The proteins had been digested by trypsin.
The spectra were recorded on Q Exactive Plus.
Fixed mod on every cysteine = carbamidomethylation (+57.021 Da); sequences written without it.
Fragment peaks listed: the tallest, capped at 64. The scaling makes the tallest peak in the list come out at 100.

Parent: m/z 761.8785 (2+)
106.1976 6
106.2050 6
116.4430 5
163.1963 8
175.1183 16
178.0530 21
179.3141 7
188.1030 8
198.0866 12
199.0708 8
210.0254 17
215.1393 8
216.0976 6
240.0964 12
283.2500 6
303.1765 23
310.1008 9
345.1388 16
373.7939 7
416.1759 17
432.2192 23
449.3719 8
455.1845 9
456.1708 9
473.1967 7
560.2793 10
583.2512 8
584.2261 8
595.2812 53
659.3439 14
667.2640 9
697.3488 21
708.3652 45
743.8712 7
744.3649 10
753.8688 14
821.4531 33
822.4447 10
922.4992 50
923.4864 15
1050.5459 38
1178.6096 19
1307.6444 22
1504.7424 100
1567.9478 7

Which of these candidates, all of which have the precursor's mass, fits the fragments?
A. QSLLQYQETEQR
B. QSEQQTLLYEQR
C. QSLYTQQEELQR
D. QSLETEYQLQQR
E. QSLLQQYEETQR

Answer: B
The number of matched b and y ions is 5 for A, 13 for B, 4 for C, 4 for D and 4 for E.

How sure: near certain
Peak labels: {"y1": 175.1183, "a2": 188.1030, "b2-18": 198.0866, "b2-17": 199.0708, "int TL": 215.1393, "b2": 216.0976, "y2": 303.1765, "b3": 345.1388, "y3": 432.2192, "b4-18": 455.1845, "b4-17": 456.1708, "b4": 473.1967, "b5-18": 583.2512, "b5-17": 584.2261, "y4": 595.2812, "y5": 708.3652, "y6": 821.4531, "y7": 922.4992, "y8": 1050.5459, "y9": 1178.6096, "y10": 1307.6444}